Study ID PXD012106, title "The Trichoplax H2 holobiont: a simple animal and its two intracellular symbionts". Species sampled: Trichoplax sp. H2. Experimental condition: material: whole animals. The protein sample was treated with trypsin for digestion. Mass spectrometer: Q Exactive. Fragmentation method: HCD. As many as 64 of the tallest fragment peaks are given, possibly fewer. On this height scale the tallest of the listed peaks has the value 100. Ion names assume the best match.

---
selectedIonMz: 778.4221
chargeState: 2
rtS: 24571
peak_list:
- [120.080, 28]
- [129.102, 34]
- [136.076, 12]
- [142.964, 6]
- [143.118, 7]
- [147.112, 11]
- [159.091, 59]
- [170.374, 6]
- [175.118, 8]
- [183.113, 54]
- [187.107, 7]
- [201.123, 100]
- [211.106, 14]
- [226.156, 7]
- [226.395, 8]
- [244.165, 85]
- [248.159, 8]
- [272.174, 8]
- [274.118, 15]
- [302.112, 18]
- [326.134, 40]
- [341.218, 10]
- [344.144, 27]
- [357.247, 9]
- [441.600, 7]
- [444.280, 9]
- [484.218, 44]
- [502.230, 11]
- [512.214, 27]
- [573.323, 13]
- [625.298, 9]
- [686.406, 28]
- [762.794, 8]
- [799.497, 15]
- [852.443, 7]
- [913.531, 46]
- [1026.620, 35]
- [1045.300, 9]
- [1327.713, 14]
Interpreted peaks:
* 147.112 = y1
* 244.165 = y2
* 357.247 = y3
* 444.280 = y4
* 573.323 = y5
* 686.406 = y6
* 799.497 = y7
* 913.531 = y8
* 1026.620 = y9
* 1327.713 = y11
* 344.144 = b3
* 129.102 = y1-H2O
* 226.156 = y2-H2O
* 211.106 = b2-H2O
* 326.134 = b3-H2O
* 512.214 = b4-H2O
* 625.298 = b5-H2O
* 201.123 = a2
* 274.118 = internal DW-CO
* 302.112 = internal DW
* 341.218 = internal LNL
* 159.091 = immonium W
Likeliest peptide: EVDWLNLIESLPK (very strong)
Mods: none | Mass error: +0.2 ppm | Share of listed intensity explained: 73% | Bond coverage: 11 of 12 | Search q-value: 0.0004 | Protein match: Nudix hydrolase domain-containing protein (TRIADDRAFT_59074, B3S4G3) | Residues: 59-71 | Neutral mass: 1554.830 Da | Stretches of unproven order: E1-V2